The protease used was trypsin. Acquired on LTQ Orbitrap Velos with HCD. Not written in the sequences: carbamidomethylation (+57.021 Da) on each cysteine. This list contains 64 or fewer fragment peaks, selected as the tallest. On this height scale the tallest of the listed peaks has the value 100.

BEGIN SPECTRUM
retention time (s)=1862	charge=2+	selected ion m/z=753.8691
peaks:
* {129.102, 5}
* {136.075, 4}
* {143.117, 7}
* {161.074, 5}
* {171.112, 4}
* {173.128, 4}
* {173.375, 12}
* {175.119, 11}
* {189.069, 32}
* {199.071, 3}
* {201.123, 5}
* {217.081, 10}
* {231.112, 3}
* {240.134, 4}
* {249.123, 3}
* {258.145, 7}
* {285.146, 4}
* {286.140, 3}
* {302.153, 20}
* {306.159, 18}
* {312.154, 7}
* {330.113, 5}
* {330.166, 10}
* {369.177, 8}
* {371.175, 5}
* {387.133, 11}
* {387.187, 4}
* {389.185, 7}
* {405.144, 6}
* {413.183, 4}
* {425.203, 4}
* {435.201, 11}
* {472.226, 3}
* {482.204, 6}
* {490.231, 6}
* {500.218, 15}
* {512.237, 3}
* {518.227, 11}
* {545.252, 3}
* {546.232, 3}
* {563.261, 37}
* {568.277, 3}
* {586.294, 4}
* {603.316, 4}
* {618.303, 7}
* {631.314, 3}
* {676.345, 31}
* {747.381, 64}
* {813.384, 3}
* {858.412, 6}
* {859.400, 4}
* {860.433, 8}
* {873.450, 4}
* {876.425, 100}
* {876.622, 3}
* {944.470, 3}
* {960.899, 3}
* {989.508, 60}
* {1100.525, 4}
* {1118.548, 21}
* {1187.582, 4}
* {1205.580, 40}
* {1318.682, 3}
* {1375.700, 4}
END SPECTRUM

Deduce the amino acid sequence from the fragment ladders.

Converting the precursor at m/z 753.8691 (2+) to neutral mass gives 1505.724 Da.

y series (read from the C-terminus; start 19.018, water plus a proton):
y1 175.119: +156.101 = R
y2 306.159: +131.040 = M
y3 435.201: +129.042 = E
y4 563.261: +128.060 = Q
y5 676.345: +113.084 = L/I
y6 747.381: +71.036 = A
y7 876.425: +129.044 = E
y8 989.508: +113.083 = L/I
y9 1118.548: +129.040 = E
y10 1205.580: +87.032 = S
y12 1375.700: +170.120 = a mass that would fit A + V, or G + L/I
Mass difference, last y ion to MH+: 131.03 = M

Reading from the N-terminal end, the b series starts at a proton (1.007):
b2 189.069: +188.062 = a mass that would fit G + M, or S + T
b3 302.153: +113.084 = L/I
b4 389.185: +87.032 = S
b5 518.227: +129.042 = E
b6 631.314: +113.087 = L/I
b 944.470: +313.156 = an unassigned stretch

Given the precursor mass, the b ion at 189.069 and the y ion at 1375.700 break bonds that are 57.03 apart: G

MGLSEIEAIQEMR is the matched peptide, and its calculated mass is 1505.722 Da. These steps cannot tell L from I.

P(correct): 0.99
Peak identities: 175.119 y1 | 306.159 y2 | 435.201 y3 | 563.261 y4 | 676.345 y5 | 747.381 y6 | 876.425 y7 | 989.508 y8 | 1118.548 y9 | 1205.580 y10 | 1375.700 y12 | 189.069 b2 | 302.153 b3 | 389.185 b4 | 518.227 b5 | 631.314 b6 | 944.470 b9 | 545.252 y4-H2O | 546.232 y4-NH3 | 858.412 y7-H2O | 859.400 y7-NH3 | 1187.582 y10-H2O | 371.175 b4-H2O | 500.218 b5-H2O | 813.384 b8-H2O | 161.074 a2 | 490.231 a5 | 603.316 a6 | 143.117 internal-GL-CO | 171.112 internal-GL | 173.128 internal-LS-CO | 199.071 internal-SE-H2O | 201.123 internal-LS | 217.081 internal-SE | 240.134 internal-GLS-H2O | 258.145 internal-GLS | 312.154 internal-LSE-H2O | 330.166 internal-LSE | 387.187 internal-GLSE